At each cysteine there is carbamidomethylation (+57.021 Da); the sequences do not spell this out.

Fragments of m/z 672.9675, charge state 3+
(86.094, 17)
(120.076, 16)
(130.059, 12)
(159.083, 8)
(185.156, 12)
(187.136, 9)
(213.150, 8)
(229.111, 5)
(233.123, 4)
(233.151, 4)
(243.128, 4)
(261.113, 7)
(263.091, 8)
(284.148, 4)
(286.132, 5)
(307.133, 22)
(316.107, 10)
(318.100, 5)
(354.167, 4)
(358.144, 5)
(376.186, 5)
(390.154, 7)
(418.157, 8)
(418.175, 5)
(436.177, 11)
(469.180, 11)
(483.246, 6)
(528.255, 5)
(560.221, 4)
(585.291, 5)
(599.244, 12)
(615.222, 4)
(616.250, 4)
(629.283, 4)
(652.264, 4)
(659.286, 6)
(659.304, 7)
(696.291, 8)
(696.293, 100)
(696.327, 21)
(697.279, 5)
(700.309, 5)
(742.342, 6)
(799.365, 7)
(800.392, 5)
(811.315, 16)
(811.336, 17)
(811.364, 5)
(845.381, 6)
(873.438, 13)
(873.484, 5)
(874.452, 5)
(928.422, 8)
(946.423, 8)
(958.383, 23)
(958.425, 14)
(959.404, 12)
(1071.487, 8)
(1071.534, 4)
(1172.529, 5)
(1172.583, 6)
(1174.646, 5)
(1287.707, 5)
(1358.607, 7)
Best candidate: VLEDAMWTLFDPYECK - 0.90
PTMs: only the fixed ones | Formula: C92H133N19O28S2 | Monoisotopic mass: 2015.9009 Da | Error: -10.0 ppm | Matched intensity: 42% | Cleavages seen: 10 of 15 | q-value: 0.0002 | From protein: Ribonucleoside-diphosphate reductase subunit alpha (nrdA, P55982) | Position in protein: 338-353
Explained peaks:
- imm. L/I, 86.094
- LFD internal, 376.186
- y3-H2O, 418.175
- y3, 436.177
- b5, 528.255
- y4, 599.244
- b6, 659.304
- y5, 696.293
- y6, 811.336
- b7, 845.381
- b8-H2O, 928.422
- b8, 946.423
- y7, 958.383
- y15++, 959.404
- y8, 1071.487
- y9, 1172.529
- y10, 1358.607

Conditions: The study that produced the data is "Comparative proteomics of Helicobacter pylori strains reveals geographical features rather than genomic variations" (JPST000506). Recorded for this sample: organism: Helicobacter pylori. Digestion enzyme: trypsin.